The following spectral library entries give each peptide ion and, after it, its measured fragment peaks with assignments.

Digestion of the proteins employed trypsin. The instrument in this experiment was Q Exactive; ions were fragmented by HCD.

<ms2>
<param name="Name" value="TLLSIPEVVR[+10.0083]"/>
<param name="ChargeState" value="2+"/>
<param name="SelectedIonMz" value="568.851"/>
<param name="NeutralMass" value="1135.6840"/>
<moz>187.145 215.140 609.361 922.565 120.081 185.128 136.076 809.478 137.117 201.123 143.118 110.072 614.326 101.072 173.129 129.102 197.129 159.092 155.128 610.355 157.134 102.056 397.246 722.443 199.181 183.113 186.087 129.066 167.105 326.171 229.120 464.150 177.102 175.120 130.066 171.113</moz>
<rel_int>100 48 43 40 39 32 30 26 21 17 17 15 14 14 12 9 8 7 7 7 7 7 6 5 5 5 5 5 5 4 4 4 4 4 4 4</rel_int>
<ann>"a2" "b2" "y5" "y8" "" "y1" "" "y7" "" "int(LS)" "" "" "" "" "int(LS-CO)" "" "b2-H2O" "" "" "" "" "immonium E" "b4-H2O" "y6" "" "int(LS-H2O)" "" "" "" "int(PEV)" "int(EV)" "" "" "" "" ""</ann>
</ms2>
Estimated confidence: 0.99

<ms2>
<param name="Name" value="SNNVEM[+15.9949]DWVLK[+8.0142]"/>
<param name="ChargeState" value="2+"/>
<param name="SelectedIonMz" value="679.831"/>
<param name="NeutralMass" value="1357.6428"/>
<moz>202.083 343.162 902.460 137.117 944.463 228.135 155.128 773.415 316.126 183.113 268.211 136.076 173.129 201.124 1130.565 880.468 186.124 137.104 120.082 230.077 474.269 457.243 353.146 346.209 185.128 185.056 211.108 299.099 169.134 935.475 129.103 367.280 326.135 658.387 110.072 553.357 218.150 101.072 411.223 184.072 159.092 147.113 130.087 115.051 199.181 214.119 102.056 387.197 328.199 815.417 157.061 587.353 1015.533 200.139 197.129 131.118 329.181 456.254 242.149 185.165 1043.524 428.256 257.124 129.066</moz>
<rel_int>100 84 54 44 42 38 37 36 34 31 30 28 27 27 26 24 23 23 23 22 20 20 19 19 19 19 18 17 17 17 17 16 15 15 15 14 14 14 14 14 13 13 13 12 12 12 11 11 11 11 11 11 11 7 7 7 7 6 6 6 6 6 6 6</rel_int>
<ann>"b2" "int(NVE)" "" "y1-H2O" "y7" "" "y1" "" "b3" "" "y2" "" "" "" "" "y7-CH4SO" "" "" "" "" "" "" "" "" "" "b2-NH3" "" "b3-NH3" "" "" "" "y3" "" "" "" "y4" "" "" "" "b2-H2O" "immonium W" "" "" "" "" "" "immonium E" "" "" "y6" "" "" "" "" "" "" "" "" "" "" "y8" "" "" ""</ann>
</ms2>
Estimated confidence: 0.99